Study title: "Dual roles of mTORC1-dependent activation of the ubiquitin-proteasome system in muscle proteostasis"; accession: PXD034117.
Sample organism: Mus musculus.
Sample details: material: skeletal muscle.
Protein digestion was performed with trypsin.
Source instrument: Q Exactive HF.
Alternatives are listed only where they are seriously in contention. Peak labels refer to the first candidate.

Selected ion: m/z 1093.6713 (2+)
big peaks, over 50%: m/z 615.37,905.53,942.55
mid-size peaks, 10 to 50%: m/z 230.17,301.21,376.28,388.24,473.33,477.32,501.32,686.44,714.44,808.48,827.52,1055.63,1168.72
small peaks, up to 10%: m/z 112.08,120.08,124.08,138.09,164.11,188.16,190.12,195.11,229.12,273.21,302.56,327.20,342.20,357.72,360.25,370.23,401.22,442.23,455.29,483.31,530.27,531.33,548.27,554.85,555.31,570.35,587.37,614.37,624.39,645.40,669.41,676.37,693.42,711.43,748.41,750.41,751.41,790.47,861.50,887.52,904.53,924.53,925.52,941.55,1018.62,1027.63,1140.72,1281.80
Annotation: y1 +K[TMT6plex] 376.28, y2 +T 477.32, y3 +F 624.39, y4 +S 711.43, y5 +P 808.48, y6 +P 905.53, y7 +I 1018.62, b1 +[TMT6plex]-A 301.21, b2 +S 388.24, b3 +I 501.32, b4 +N 615.37, b5 +V 714.44, b6 +L 827.52, b7 +D 942.55, b8 +L 1055.63, b9 +I 1168.72, b10 +I 1281.80, y4-H2O 693.42, y5-H2O 790.47, y6-H2O 887.52, b2-H2O 370.23, b3-H2O 483.31, b7-H2O 924.53, b7-NH3 925.52, a1 273.21, a2 360.25, a3 473.33, a4 587.37, a5 686.44, a8 1027.63, a9 1140.72, internal PP 195.11, internal LD 229.12, internal INV 327.20, internal LDL 342.20, internal NVLD 442.23, internal LDLI 455.29, internal PPSFT 530.27, imm F 120.08, cleaved tag 230.17
Matches:
1) [TMT6plex]-ASINVLDLIIPPSFTK[TMT6plex] | confident
Mods: a TMT 6/10/11-plex tag on the N-terminus and a TMT 6/10/11-plex tag on K16 | Precursor mass error: +7.0 ppm | Backbone bonds with an ion: 15 of 15 | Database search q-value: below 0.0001 | From protein: Titin (Ttn, A2ASS6) | Protein positions: 5552-5567 | Taxon: Mus musculus | Neutral mass: 2185.328 Da